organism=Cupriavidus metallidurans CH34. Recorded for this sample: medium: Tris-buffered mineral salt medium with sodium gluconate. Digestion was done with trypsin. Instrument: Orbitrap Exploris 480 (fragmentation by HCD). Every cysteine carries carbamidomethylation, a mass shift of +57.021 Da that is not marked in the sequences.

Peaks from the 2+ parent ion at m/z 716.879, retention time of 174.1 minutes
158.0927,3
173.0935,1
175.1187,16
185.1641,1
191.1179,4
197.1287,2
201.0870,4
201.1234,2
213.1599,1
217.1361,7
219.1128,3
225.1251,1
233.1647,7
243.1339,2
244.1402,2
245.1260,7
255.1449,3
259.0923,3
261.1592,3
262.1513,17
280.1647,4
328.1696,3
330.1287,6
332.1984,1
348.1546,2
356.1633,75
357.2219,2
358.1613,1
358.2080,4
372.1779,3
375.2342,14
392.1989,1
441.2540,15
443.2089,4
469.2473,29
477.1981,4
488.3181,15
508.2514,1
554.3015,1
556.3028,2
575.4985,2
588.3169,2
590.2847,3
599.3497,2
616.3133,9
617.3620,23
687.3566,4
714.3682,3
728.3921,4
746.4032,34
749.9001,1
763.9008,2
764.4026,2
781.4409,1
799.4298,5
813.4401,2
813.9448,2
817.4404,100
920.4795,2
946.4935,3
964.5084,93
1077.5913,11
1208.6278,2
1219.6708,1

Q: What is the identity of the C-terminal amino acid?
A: R (arginine).

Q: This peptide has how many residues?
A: Residue count: 12.

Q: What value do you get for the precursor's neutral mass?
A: 1431.743 Da, the result of (m/z minus 1.00728) times 2.

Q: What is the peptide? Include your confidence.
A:
#1 [-17.0265]-QLMLFAEEILSR	0.99

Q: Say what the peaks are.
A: 175.1187 = y1, 262.1513 = y2, 375.2342 = y3, 488.3181 = y4, 617.3620 = y5, 746.4032 = y6, 817.4404 = y7, 964.5084 = y8, 1077.5913 = y9, 1208.6278 = y10, 225.1251 = b2, 356.1633 = b3, 469.2473 = b4, 616.3133 = b5, 687.3566 = b6, 158.0927 = y1-NH3, 244.1402 = y2-H2O, 245.1260 = y2-NH3, 357.2219 = y3-H2O, 358.2080 = y3-NH3, 599.3497 = y5-H2O, 728.3921 = y6-H2O, 799.4298 = y7-H2O, 946.4935 = y8-H2O, 197.1287 = a2, 328.1696 = a3, 441.2540 = a4, 588.3169 = a5, 173.0935 = int(AE-CO), 191.1179 = int(FA-CO), 201.0870 = int(AE), 201.1234 = int(LS), 219.1128 = int(FA), 233.1647 = int(LF-CO), 243.1339 = int(EI), 259.0923 = int(EE), 261.1592 = int(LF), 330.1287 = int(AEE), 332.1984 = int(LFA), 348.1546 = int(FAE), 372.1779 = int(EEI), 392.1989 = int(MLF), 477.1981 = int(FAEE)

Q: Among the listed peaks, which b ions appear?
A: b2, b3, b4, b5 and b6.

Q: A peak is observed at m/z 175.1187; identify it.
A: The ion y1 accounts for m/z 175.1187: the last residue (R), charge 1+.

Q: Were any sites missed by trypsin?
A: Missed cleavages: none.